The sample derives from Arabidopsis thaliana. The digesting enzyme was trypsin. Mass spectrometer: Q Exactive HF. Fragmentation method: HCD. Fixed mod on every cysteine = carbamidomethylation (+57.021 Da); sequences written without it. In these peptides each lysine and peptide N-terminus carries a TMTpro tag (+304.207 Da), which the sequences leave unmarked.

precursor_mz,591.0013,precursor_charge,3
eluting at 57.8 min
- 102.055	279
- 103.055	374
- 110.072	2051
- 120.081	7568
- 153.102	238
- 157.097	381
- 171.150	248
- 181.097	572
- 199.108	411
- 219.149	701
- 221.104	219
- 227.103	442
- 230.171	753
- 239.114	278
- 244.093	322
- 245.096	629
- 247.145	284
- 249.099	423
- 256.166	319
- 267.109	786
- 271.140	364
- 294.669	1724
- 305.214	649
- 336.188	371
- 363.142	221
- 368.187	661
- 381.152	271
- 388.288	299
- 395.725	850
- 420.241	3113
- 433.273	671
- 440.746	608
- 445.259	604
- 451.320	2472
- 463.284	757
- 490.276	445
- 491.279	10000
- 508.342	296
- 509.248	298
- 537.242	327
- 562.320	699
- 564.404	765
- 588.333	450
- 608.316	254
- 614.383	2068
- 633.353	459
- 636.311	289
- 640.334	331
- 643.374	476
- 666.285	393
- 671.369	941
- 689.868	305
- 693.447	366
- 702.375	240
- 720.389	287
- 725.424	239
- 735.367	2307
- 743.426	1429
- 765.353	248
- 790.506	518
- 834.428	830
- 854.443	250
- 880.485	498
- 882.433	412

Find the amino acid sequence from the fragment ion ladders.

The precursor appears at m/z 591.0013 with charge 3+; its neutral mass is 1769.982 Da.

The y ladder begins at 19.018 (water plus a proton) and is read from the C-terminus:
y1 451.320: +432.302 = K(+304.21)
y2 564.404: +113.084 = L/I
y3 693.447: +129.043 = E
y4 790.506: +97.059 = P
How far from the last y ion to MH+? 980.48 = a gap (residues unknown)

For the b series, read from the N-terminus and start from a proton (1.007):
b1 433.273: +432.266 = Q with the terminal +304.21
b2 562.320: +129.047 = E
b3 633.353: +71.033 = A
b4 720.389: +87.036 = S
b5 834.428: +114.039 = N

Across the two ladders, b 834.428 to the complement of y 790.506: 147.06 = F

The matched peptide is QEASNFPELK, calculated mass 1769.981 Da. The steps do not tell L from I, so the letters chosen there are not shown by the ladders.

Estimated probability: 0.99
Explained peaks:
102.055	imm E
120.081	imm F
305.214	intact tag
433.273	b1
451.320	y1
562.320	b2
564.404	y2
633.353	b3
693.447	y3
702.375	b4-H2O
720.389	b4
790.506	y4
834.428	b5
Likely interfering peptide: DAPM(ox)FVVGVNEHEYK (4+), giving b2 491.279, b3 588.333, y2 614.383, b4 735.367, y3 743.426, y4 880.485, b5 882.433